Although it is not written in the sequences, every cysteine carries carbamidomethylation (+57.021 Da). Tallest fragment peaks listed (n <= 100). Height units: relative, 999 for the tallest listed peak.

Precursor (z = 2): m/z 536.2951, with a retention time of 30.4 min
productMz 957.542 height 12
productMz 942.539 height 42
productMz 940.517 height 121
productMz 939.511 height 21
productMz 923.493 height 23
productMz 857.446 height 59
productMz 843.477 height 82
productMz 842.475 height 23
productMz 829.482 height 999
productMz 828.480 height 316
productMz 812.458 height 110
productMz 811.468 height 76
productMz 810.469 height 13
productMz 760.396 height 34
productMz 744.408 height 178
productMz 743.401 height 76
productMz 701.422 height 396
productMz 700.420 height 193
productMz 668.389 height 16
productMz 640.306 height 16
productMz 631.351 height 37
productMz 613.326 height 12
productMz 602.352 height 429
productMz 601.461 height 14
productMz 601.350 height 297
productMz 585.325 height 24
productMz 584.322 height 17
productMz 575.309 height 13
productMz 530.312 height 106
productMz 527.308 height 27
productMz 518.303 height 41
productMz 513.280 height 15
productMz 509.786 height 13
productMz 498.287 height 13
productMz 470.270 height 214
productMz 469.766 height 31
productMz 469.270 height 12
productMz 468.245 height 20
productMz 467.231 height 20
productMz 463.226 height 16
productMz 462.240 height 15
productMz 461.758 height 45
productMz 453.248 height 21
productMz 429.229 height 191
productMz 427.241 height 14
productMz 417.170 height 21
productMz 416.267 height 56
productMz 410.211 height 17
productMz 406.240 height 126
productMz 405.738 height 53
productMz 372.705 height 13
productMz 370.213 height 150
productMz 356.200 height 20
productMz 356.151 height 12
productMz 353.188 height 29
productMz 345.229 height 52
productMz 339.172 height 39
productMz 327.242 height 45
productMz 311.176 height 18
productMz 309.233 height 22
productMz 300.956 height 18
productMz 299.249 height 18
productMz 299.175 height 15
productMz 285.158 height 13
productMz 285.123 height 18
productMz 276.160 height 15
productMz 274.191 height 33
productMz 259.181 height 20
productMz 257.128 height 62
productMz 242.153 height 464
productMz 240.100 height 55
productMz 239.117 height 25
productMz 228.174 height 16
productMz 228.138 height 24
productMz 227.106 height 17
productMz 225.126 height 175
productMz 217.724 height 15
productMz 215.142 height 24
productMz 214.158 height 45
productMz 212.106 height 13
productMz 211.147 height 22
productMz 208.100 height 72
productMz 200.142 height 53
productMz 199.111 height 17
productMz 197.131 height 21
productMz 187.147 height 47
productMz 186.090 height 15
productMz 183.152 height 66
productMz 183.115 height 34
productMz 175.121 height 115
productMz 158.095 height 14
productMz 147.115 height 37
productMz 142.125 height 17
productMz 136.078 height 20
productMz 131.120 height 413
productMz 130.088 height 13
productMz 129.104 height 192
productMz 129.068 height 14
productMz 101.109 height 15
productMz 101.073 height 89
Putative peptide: LTPEEANVAK (0.90)
Modifications: none
Chemical formula: C46H78N12O17
Calculated mass: 1070.5608 Da
Precursor mass error: +13.9 ppm
Intensity explained: 10%
Protein: PBP1A family penicillin-binding protein (RAK27_15570, A0AAW9JZI9)
Position in protein: 268-277
Precursor neutral mass: 1070.576 Da
Stretches of unproven order: L1-T2, E5-A9
Fragment ions: 101.109 -> imm(K) | 129.104 -> y1-H2O | 130.088 -> y1-NH3 | 147.115 -> y1 | 187.147 -> a2 | 197.131 -> b2-H2O | 200.142 -> y2-H2O | 215.142 -> b2 | 429.229 -> y8 2+ | 631.351 -> y6 | 760.396 -> y7 | 857.446 -> y8
Probably mixed in: LQQVANAAVR [z=2] - 175.121 -> y1 | 242.153 -> b2 | 274.191 -> y2 | 345.229 -> y3 | 370.213 -> b3 | 416.267 -> y4 | 530.312 -> y5 | 601.350 -> y6 | 700.420 -> y7 | 828.480 -> y8

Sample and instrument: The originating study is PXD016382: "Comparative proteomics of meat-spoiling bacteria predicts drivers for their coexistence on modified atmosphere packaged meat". Experimental condition: material: bacterial cells; medium: meat simulation medium; time: exponential growth phase. Proteins were cut into peptides with trypsin. Instrument: Q Exactive HF-X (fragmentation by HCD).